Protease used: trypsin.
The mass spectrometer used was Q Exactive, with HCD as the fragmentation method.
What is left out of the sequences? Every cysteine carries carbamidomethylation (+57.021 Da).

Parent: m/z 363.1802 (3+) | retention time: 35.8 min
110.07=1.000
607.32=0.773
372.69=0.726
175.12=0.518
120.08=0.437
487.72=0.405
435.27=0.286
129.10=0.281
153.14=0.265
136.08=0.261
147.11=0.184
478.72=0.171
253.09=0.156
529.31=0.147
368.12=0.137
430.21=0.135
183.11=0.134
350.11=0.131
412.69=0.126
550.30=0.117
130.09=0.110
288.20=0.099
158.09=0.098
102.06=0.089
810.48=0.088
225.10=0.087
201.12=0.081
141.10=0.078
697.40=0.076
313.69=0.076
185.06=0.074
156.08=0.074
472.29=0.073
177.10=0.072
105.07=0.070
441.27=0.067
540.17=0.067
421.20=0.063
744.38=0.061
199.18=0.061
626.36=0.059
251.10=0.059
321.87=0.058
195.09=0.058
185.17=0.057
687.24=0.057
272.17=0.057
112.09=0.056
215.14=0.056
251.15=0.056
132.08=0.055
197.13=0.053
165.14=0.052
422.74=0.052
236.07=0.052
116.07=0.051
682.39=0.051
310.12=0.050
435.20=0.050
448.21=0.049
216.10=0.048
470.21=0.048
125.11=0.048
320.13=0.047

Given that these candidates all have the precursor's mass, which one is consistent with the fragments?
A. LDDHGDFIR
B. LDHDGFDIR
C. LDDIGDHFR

Choice A, LDDHGDFIR.

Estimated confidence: confident, 99%
Annotated peaks: immonium H (110.07), immonium R-NH3 (112.09), immonium F (120.08), y1-NH3 (158.09), y1 (175.12), int. HG (195.09), a2 (201.12), int. DH-CO (225.10), int. DH (253.09), y2 (288.20), int. DHG (310.12), int. GDF (320.13), int. DDH (368.12), y6++ (372.69), y7-H2O++ (421.20), y7++ (430.21), y3 (435.27), b8-H2O++ (448.21), y8-H2O++ (478.72), y8++ (487.72), y4 (550.30), y5 (607.32), y6 (744.38)